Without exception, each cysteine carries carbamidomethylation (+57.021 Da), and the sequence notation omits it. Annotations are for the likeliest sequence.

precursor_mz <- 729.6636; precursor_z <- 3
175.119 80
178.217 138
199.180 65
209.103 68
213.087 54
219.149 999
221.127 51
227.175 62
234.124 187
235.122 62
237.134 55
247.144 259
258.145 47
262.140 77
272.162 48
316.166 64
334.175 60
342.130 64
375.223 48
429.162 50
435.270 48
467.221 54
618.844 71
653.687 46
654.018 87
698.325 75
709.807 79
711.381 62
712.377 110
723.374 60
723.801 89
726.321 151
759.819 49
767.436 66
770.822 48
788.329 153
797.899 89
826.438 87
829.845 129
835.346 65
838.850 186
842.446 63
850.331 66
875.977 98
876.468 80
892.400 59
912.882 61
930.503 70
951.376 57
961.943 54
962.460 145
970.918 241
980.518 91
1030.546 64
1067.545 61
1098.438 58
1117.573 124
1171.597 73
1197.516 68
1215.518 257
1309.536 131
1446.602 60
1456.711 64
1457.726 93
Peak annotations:
- 1215.518: y10
- 770.822: y13++
- 835.346: y14++
- 970.918: y17++
- 247.144: b2
- 334.175: b3
- 1197.516: y10-H2O
- 316.166: b3-H2O
- 219.149: a2
- 258.145: int(VSA)
Assignment: FVSAIEGMHPNQEDHETFV
Estimated probability: 0.90
Calculated mass: 2185.9739 Da
Matched intensity: 33%
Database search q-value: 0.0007
Organism: Homo sapiens
Observed mass: 2185.969 Da
Order not shown by the fragments: F1-V2, A4-I5, G7-H9, P10-V19

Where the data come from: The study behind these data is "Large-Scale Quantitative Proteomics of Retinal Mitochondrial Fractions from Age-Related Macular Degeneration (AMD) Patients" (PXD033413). The sample was taken from Homo sapiens. Sample details: material: retinal pigment epithelium, organelle-enriched fraction; clinical group: early AMD (Minnesota Grading System stage 2). Protease used: trypsin. The instrument used was Orbitrap Fusion Lumos.